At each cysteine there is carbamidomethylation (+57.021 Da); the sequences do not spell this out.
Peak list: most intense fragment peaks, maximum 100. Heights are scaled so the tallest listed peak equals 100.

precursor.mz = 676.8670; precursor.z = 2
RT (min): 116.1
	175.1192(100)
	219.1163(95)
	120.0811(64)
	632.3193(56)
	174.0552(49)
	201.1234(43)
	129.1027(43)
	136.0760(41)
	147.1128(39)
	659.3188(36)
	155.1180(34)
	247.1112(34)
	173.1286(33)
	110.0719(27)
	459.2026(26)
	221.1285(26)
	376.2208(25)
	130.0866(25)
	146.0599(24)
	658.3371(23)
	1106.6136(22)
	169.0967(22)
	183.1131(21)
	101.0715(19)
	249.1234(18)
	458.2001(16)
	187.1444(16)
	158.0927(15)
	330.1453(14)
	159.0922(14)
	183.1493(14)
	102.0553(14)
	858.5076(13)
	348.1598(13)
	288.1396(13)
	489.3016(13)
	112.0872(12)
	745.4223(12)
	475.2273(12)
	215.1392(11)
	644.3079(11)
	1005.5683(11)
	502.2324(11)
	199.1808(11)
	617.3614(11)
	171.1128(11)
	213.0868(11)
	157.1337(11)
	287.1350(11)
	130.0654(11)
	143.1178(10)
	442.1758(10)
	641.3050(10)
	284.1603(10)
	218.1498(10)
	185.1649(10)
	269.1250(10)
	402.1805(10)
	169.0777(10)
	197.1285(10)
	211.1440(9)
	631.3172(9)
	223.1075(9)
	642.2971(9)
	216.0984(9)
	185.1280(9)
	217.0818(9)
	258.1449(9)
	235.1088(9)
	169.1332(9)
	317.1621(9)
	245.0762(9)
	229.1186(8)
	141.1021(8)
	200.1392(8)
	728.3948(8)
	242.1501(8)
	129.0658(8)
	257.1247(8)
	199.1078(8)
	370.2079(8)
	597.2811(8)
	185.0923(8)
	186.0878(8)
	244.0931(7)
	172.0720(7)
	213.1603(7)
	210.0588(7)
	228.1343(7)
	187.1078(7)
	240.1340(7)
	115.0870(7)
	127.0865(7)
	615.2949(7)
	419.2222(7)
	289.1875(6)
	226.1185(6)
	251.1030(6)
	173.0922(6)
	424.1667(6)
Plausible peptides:
  M[+15.9949]VTFLQQISAAK - 99%
Formula: C60H101N15O18S | Theoretical neutral mass: 1351.7170 Da | Mass error: +1.8 ppm | Intensity explained: 34% | Precursor neutral mass: 1351.719 Da | Stretches of unproven order: M1-V2
Peaks accounted for: 147.1128 is y1 | 218.1498 is y2 | 289.1875 is y3 | 376.2208 is y4 | 489.3016 is y5 | 617.3614 is y6 | 745.4223 is y7 | 858.5076 is y8 | 1005.5683 is y9 | 1106.6136 is y10 | 247.1112 is b2 | 348.1598 is b3 | 129.1027 is y1-18 | 130.0866 is y1-17 | 200.1392 is y2-18 | 201.1234 is y2-17 | 728.3948 is y7-17 | 183.1131 is b2-64 | 284.1603 is b3-64 | 330.1453 is b3-18 | 219.1163 is a2 | 370.2079 is int(LQQ) | 101.0715 is imm Q | 120.0811 is imm F

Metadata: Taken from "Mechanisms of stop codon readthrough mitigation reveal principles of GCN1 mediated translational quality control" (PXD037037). Organisms in this study: Caenorhabditis elegans and Homo sapiens. Digestion protease: trypsin. Measured on Q Exactive HF (HCD).